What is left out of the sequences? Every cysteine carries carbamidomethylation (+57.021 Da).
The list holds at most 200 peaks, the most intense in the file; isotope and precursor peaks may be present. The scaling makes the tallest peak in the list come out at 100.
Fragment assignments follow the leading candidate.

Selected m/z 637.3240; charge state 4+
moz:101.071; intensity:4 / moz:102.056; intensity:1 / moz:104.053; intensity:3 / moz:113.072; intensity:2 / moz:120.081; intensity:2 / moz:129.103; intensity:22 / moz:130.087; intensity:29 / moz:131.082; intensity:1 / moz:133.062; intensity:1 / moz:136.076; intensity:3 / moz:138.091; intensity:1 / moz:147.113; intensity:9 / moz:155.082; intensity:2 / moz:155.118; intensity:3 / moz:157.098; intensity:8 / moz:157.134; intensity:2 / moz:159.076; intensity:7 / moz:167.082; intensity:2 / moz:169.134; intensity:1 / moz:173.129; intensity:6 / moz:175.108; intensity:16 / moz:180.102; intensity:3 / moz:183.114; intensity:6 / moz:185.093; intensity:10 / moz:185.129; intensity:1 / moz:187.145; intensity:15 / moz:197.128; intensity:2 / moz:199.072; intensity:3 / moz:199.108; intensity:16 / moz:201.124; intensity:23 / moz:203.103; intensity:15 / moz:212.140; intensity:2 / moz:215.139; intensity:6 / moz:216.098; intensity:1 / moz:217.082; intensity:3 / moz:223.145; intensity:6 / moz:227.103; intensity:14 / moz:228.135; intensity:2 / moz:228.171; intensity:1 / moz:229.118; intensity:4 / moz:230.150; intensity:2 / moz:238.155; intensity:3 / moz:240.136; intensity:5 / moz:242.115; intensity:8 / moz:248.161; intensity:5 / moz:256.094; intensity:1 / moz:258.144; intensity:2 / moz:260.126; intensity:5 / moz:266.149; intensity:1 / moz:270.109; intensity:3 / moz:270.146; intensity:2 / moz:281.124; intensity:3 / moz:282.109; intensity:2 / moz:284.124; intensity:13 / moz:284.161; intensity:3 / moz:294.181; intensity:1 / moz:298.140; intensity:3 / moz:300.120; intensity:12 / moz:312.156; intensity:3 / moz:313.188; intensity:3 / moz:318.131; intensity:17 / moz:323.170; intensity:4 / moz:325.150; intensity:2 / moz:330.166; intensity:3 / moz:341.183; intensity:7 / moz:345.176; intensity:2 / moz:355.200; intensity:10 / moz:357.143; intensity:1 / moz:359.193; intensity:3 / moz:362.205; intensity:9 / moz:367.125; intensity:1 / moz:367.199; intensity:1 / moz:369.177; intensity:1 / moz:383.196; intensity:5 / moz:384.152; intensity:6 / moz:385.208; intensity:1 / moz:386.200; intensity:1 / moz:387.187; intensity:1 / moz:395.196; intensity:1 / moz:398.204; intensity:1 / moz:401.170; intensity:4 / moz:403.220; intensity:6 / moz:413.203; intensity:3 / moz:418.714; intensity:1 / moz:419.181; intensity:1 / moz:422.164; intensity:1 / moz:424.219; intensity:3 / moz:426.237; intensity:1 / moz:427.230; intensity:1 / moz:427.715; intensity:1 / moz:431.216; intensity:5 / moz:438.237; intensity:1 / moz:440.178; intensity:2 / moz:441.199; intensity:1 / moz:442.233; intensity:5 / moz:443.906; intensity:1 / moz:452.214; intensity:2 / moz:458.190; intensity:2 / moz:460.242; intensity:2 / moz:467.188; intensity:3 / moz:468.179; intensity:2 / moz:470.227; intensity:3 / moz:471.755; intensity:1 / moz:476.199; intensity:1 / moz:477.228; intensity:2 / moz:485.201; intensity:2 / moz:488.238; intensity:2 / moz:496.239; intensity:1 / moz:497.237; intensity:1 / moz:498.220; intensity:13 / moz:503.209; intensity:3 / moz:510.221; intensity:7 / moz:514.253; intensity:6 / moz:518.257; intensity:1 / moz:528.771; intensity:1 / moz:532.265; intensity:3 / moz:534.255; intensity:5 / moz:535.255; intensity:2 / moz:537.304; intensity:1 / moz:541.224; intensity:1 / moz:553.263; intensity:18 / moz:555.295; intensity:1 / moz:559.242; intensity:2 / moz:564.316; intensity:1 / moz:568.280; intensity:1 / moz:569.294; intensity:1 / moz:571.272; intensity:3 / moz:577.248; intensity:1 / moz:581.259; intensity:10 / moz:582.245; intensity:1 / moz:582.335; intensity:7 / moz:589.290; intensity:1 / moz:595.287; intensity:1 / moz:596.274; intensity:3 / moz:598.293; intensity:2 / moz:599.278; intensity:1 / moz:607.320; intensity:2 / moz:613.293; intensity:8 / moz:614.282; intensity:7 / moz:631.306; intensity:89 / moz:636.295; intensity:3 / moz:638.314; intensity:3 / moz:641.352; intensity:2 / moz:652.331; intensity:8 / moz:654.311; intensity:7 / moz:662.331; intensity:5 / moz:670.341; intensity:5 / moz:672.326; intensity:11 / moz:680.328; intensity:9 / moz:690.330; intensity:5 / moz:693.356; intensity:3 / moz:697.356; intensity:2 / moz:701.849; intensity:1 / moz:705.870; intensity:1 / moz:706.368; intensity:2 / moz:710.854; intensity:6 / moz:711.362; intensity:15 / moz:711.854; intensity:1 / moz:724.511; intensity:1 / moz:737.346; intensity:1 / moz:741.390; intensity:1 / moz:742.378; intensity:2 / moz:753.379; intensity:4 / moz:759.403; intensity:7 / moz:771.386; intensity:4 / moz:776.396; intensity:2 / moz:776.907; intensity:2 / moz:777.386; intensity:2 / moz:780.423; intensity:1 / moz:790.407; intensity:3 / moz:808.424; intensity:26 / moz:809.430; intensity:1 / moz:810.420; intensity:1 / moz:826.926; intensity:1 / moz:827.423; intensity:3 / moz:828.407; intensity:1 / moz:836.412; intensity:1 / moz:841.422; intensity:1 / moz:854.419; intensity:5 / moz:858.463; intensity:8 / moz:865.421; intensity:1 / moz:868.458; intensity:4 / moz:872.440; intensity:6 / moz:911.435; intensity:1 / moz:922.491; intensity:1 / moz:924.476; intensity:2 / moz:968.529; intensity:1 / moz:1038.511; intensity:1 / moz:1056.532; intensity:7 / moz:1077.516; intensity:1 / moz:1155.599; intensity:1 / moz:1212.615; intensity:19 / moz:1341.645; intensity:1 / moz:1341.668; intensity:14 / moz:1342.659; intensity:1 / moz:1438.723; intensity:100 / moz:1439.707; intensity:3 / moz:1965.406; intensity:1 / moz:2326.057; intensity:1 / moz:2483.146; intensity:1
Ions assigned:
* 147.113 = y_1
* 248.161 = y_2
* 362.205 = y_3
* 477.228 = y_4
* 534.255 = y_5
* 631.306 = y_6
* 759.403 = y_7
* 858.463 = y_8
* 872.440 = y_16 2+
* 203.103 = b_2
* 318.131 = b_3
* 431.216 = b_4
* 532.265 = b_5
* 589.290 = b_6
* 690.330 = b_7
* 129.103 = y_1-H2O
* 130.087 = y_1-NH3
* 230.150 = y_2-H2O
* 345.176 = y_3-NH3
* 613.293 = y_6-H2O
* 614.282 = y_6-NH3
* 741.390 = y_7-H2O
* 742.378 = y_7-NH3
* 1341.668 = y_13-CH4SO
* 1438.723 = y_14-CH4SO
* 185.093 = b_2-H2O
* 300.120 = b_3-H2O
* 413.203 = b_4-H2O
* 514.253 = b_5-H2O
* 571.272 = b_6-H2O
* 672.326 = b_7-H2O
* 175.108 = a_2
* 403.220 = a_4
* 242.115 = internal TGT-H2O
* 260.126 = internal TGT
* 270.109 = internal PDG
* 312.156 = internal TDI-H2O
* 330.166 = internal TDI
* 369.177 = internal PDGV
* 383.196 = internal LPDG
* 384.152 = internal PGDN
* 387.187 = internal DITG
* 398.204 = internal KPGD
* 401.170 = internal DGVE
* 485.201 = internal PGDNT
* 498.220 = internal PDGVE
* 101.071 = imm. Q
* 102.056 = imm. E
* 104.053 = imm. M
* 535.255 = y_5 isotope
Putative IDs:
* TTDITGTIQLPDGVEM(+15.99)VKPGDNTK, 99%
Mods: oxidation on M16 | Molecular formula: C107H180N28O41S | Calculated monoisotopic mass: 2545.2581 Da | Error: +3.4 ppm | Intensity explained: 50% | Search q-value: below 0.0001 | Protein match: Elongation factor Tu (tufA, A0A0B7GXP9) | Order not fixed by the main ion series: Q9-M16

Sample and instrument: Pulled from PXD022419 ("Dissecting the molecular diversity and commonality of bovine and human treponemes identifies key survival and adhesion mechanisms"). The sample was digested using trypsin. The instrument used was Q Exactive.